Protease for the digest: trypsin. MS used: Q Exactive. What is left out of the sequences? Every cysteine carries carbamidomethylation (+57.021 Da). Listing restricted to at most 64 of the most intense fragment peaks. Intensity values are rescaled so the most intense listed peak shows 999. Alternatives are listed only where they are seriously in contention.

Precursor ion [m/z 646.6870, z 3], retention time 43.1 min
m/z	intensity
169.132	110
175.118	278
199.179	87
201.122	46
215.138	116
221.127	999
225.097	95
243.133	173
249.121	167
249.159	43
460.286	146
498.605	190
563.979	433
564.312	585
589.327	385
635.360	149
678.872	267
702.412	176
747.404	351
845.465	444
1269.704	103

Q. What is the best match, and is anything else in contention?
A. TFPVHSPNIDKIEVVSR [0.99]

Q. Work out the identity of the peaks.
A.
m/z 175.118: y1
m/z 215.138: internal IE-CO
m/z 221.127: a2
m/z 225.097: internal HS
m/z 243.133: internal IE
m/z 249.121: b2
m/z 460.286: y4
m/z 563.979: y15 3+
m/z 564.312: y15 3+ iso1
m/z 589.327: y5
m/z 635.360: y11 2+
m/z 678.872: y12 2+
m/z 702.412: y6
m/z 747.404: y13 2+
m/z 845.465: y15 2+
m/z 1269.704: y11